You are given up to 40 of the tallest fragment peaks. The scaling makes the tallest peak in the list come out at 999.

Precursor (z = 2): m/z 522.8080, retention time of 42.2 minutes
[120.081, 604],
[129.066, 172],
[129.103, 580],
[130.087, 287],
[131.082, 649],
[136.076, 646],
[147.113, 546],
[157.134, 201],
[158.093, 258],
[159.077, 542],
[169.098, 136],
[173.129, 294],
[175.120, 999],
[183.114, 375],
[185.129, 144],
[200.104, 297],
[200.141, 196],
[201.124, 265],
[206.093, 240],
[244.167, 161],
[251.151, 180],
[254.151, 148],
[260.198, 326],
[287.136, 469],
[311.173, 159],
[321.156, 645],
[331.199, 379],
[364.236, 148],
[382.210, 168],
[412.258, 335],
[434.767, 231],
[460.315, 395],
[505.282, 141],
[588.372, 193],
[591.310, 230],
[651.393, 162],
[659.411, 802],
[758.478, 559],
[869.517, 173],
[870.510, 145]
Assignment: SAQVAQSLLK
Match confidence: 0.99
Formula: C45H81N13O15
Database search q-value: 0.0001
Organism: Homo sapiens
Neutral mass: 1043.601 Da
Residues whose order the peaks leave open: S1-A2, S7-L8
Ion assignments:
- y1-H2O, 129.10
- y1-NH3, 130.09
- a2, 131.08
- y1, 147.11
- b2, 159.08
- y2, 260.20
- b3, 287.14
- y8-H2O 2+, 434.77
- y4, 460.32
- y5, 588.37
- y6, 659.41
- y7, 758.48
- y8-NH3, 869.52

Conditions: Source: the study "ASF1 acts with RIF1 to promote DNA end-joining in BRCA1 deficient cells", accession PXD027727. Material from Homo sapiens was analysed. Experimental condition: strain: HEK293T; material: cells; genotype: SFB tag knock-in at endogenous RIF1 N-terminus; treatment: bait: SFB-RIF1; extract: chromatin fraction, tandem affinity purification. Cleavage enzyme: trypsin. Data were collected with HCD fragmentation on Q Exactive HF.